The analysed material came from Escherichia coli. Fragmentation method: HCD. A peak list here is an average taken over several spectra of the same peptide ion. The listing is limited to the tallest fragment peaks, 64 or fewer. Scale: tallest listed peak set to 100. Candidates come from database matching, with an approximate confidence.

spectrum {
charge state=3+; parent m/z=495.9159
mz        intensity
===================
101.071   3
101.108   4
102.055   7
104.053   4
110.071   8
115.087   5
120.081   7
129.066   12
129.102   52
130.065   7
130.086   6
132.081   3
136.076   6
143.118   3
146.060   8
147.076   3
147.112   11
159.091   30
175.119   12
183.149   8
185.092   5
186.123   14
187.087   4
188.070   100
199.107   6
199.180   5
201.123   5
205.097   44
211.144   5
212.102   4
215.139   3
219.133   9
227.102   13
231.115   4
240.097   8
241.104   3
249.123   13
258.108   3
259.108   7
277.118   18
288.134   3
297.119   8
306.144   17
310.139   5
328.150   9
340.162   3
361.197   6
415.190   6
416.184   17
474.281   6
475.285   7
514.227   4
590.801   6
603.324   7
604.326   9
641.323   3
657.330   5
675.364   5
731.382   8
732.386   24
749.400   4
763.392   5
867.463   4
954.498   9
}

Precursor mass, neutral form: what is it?
1484.726 Da, obtained as 3 × (m/z − 1.00728).

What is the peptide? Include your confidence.
GKNDNKPLSPETW (99%)

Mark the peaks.
mz,ion
101.108,K immonium
102.055,E immonium
159.091,W immonium
186.123,b2
187.087,y1-H2O
205.097,y1
288.134,y2-H2O
306.144,y2
310.139,int. PET-H2O
328.150,int. PET
415.190,b4
514.227,y4-H2O
590.801,b11^2
641.323,b12^2
657.330,b6
867.463,b8
954.498,b9

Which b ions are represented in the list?
b2, b4, b6, b8, b9, b11 and b12.

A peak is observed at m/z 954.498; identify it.
That's b9 at m/z 954.498, in other words the first 9 residues (GKNDNKPLS), charge 1+.

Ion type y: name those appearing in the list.
y1 and y2.

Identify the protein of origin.
Phosphoenolpyruvate carboxykinase (ATP) (pckA, P22259), residues 90 to 102.